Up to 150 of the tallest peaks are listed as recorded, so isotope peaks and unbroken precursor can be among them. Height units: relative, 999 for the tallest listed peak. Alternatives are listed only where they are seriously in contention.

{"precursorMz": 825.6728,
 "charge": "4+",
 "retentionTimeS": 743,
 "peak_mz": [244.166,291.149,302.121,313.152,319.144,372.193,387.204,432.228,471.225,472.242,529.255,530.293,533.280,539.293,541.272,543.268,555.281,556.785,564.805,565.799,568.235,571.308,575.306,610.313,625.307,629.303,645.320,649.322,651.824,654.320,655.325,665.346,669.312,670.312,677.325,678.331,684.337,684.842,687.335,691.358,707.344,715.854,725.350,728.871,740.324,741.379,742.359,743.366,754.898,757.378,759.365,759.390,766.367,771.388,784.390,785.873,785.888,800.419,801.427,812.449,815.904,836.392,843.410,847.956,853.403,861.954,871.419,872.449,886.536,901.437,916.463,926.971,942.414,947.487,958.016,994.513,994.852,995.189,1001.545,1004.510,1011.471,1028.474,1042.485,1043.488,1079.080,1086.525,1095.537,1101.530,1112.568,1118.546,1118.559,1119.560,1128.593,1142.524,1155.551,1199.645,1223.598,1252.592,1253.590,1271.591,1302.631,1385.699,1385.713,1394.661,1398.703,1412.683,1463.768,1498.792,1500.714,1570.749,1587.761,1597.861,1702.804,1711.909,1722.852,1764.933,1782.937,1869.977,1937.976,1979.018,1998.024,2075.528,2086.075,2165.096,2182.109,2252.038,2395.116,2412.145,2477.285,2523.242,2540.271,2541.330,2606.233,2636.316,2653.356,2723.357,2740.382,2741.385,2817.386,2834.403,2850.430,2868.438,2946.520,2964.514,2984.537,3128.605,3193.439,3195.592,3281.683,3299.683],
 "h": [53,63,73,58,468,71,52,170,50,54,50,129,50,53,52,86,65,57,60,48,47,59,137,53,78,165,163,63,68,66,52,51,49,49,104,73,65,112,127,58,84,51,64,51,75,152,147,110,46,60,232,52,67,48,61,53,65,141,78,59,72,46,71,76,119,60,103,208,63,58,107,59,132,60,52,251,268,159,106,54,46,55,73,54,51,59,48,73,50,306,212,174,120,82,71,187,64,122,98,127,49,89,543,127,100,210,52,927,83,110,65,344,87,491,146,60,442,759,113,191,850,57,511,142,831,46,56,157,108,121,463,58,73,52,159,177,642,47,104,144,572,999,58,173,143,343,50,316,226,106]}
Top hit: NGFIQSLKDDPSQSANVLGEAQKLNDSQAPK
Estimated probability: 0.99
Modified residues: none; Chemical formula: C140H227N41O51; Calculated monoisotopic mass: 3298.6430 Da; Error: +5.8 ppm; Intensity explained: 63%; Bond coverage: 22 of 30; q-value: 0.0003; Protein: Immunoglobulin G-binding protein A (spa, P38507); Location: 62-92; Species: Staphylococcus aureus; Stretches of unproven order: N1-G2, P11-S12, G19-E20, Q22-K23, S27-A29, P30-K31
Fragment ions:
- y2, 244.166
- a3, 291.149
- internal PSQ, 313.152
- b3, 319.144
- b4, 432.228
- internal LKDD, 472.242
- y5, 530.293
- y15³⁺, 533.280
- b5-NH3, 543.268
- y10²⁺, 564.805
- y16³⁺, 571.308
- b6-H2O, 629.303
- y6, 645.320
- b12²⁺, 651.824
- y13-H2O²⁺, 684.337
- y13-NH3²⁺, 684.842
- b13-NH3²⁺, 707.344
- b13²⁺, 715.854
- y14-NH3²⁺, 741.379
- y7, 759.365
- b15-H2O²⁺, 785.888
- b16-NH3²⁺, 843.410
- y16-NH3²⁺, 847.956
- y8, 872.449
- b17²⁺, 901.437
- y18-NH3²⁺, 926.971
- y28³⁺, 994.513
- y28³⁺+i, 994.852
- y28³⁺+2i, 995.189
- b20-NH3²⁺, 1042.485
- b21²⁺, 1086.525
- b10-NH3, 1101.530
- b10, 1118.546
- y10, 1128.593
- y11, 1199.645
- b12, 1302.631
- y13, 1385.699
- b13-H2O, 1412.683
- y14, 1498.792
- b14-NH3, 1500.714
- b15-H2O, 1570.749
- y15, 1597.861
- b16, 1702.804
- y16, 1711.909
- y17-H2O, 1764.933
- y17, 1782.937
- y18, 1869.977
- y19, 1998.024
- y21-NH3, 2165.096
- y21, 2182.109
- y23-NH3, 2395.116
- y23, 2412.145
- b24-H2O, 2523.242
- y24, 2540.271
- b24, 2541.330
- y25-NH3, 2636.316
- y25, 2653.356
- y26-NH3, 2723.357
- y26, 2740.382
- y26+i, 2741.385
- y27-H2O, 2850.430
- y27, 2868.438
- y28-NH3, 2964.514
- y29, 3128.605

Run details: The sample was digested using trypsin.